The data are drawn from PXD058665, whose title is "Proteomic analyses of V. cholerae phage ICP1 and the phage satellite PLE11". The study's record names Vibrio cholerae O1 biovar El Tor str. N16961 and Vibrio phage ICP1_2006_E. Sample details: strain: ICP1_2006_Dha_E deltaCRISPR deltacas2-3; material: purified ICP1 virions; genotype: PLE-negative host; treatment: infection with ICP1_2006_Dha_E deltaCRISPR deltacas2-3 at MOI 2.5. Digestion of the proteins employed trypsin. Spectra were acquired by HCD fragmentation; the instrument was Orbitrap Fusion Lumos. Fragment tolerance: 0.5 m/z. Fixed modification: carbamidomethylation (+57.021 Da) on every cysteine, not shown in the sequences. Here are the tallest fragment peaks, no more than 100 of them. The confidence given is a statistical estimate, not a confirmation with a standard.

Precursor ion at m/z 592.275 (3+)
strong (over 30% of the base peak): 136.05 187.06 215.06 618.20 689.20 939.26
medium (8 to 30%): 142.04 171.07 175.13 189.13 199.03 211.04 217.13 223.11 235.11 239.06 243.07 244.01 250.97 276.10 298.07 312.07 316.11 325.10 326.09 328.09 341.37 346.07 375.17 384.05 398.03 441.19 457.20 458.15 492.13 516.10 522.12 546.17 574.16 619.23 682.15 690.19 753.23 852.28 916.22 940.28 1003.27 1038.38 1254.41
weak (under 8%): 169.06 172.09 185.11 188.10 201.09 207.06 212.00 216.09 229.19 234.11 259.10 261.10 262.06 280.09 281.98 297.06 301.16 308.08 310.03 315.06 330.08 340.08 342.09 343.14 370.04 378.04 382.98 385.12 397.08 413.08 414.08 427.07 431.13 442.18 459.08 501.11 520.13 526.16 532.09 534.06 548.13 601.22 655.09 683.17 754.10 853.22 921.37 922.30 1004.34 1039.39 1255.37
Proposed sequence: DVIESEVSYACM[+15.9949]VTR
How sure: 99%
Intensity explained: 35%; Observed mass: 1773.803 Da; Stretches of unproven order: D1-V2, S5-V7
Interpreted peaks:
- 136.05: imm. Y
- 175.13: y1
- 187.06: a2
- 215.06: b2
- 259.10: y2-NH3
- 276.10: y2
- 328.09: b3
- 375.17: y3
- 457.20: b4
- 522.12: y4
- 526.16: b5-H2O
- 618.20: b11-H2O++
- 682.15: y5
- 683.17: y5 isotope
- 753.23: y6
- 754.10: y6 isotope
- 916.22: y7
- 1003.27: y8